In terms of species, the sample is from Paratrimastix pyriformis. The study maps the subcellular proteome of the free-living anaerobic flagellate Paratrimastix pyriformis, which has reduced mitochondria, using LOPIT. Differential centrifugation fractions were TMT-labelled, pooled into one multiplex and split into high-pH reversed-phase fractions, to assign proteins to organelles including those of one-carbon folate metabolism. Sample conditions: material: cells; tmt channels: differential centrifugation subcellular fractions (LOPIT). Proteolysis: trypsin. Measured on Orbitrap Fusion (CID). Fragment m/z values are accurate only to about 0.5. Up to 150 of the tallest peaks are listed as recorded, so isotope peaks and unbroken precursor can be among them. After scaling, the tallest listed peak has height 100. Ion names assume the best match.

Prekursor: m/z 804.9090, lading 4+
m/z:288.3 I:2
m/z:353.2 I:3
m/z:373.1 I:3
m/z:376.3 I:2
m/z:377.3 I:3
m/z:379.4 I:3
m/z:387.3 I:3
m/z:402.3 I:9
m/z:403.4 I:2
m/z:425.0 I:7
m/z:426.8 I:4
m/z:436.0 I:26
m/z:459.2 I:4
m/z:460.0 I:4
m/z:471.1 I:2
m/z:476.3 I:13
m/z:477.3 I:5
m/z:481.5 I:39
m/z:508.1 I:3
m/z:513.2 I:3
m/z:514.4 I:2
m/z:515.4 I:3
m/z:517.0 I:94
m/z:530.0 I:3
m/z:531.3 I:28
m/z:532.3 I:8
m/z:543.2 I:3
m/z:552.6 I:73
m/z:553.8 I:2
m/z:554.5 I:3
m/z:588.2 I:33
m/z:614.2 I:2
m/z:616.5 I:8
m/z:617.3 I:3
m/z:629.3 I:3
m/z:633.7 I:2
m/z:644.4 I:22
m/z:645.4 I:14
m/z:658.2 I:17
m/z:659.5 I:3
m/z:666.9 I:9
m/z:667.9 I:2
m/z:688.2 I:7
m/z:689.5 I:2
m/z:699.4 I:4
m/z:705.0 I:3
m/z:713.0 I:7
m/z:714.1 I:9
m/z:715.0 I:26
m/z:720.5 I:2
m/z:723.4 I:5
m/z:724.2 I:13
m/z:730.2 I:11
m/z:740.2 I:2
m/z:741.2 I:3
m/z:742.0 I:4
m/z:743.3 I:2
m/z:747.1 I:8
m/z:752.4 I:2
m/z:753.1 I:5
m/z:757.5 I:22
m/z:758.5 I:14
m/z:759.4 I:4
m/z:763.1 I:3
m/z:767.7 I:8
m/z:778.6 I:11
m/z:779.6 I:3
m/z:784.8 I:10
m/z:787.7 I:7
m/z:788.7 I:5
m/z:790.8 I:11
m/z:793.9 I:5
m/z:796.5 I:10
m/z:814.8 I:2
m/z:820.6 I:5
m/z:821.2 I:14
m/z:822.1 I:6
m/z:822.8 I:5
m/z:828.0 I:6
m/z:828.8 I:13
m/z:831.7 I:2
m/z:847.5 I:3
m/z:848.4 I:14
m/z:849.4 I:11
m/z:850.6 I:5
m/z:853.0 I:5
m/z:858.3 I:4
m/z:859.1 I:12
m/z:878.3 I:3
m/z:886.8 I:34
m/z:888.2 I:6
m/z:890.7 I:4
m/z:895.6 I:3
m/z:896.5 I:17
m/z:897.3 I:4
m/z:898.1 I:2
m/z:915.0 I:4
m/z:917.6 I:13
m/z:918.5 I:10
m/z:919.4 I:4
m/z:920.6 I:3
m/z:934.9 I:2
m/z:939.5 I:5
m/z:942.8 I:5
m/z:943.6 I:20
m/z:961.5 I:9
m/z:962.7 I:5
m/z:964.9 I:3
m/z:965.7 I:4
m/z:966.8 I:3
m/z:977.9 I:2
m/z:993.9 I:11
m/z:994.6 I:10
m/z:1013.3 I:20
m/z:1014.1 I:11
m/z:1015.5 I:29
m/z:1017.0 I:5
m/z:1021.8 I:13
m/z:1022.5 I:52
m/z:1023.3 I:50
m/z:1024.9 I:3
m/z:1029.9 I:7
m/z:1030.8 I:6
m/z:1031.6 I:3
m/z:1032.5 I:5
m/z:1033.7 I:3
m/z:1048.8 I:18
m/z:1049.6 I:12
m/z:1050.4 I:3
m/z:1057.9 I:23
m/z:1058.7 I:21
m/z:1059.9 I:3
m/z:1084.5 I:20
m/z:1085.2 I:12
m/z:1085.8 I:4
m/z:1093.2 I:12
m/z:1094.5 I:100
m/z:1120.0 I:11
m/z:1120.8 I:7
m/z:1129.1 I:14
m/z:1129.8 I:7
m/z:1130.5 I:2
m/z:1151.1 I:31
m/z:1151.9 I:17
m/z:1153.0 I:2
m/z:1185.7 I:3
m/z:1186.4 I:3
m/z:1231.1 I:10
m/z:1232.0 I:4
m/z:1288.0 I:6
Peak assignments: y2 = 288.3, b1 = 377.3, y3 = 402.3, y3 M+1 = 403.4, b2 = 476.3, b2 M+1 = 477.3, b6++ = 481.5, b7++ = 517.0, y4 = 531.3, y4 M+1 = 532.3, b8++ = 552.6, y5 = 644.4, y6 = 757.5, y13++ = 778.6, b5 = 848.4, y15++ = 886.8, y7 = 917.6, b6 = 961.5, b6 M+1 = 962.7, y17++ = 993.9, y18++ = 1022.5, b7 = 1032.5, b7 M+1 = 1033.7, y19++ = 1057.9, y20++ = 1093.2, y21++ = 1129.1, b20++ = 1151.1
Best candidate: [+229.1629]-FVPDC[+57.0215]LAAAGTIESMHAGEIC[+57.0215]LLENLR (high)
PTMs: a TMT 6/10/11-plex tag on the N-terminus, carbamidomethylation on C5 and carbamidomethylation on C21
Chemical formula: C136[13C]4H227N36[15N]O43S3
Share of listed intensity explained: 36%
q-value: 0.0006
Protein: Phosphoglycerate kinase (PGK, A0SNX2)
Location: 92-118
Protein's organism: Paratrimastix pyriformis
Peptide ends: one end was not made by the enzyme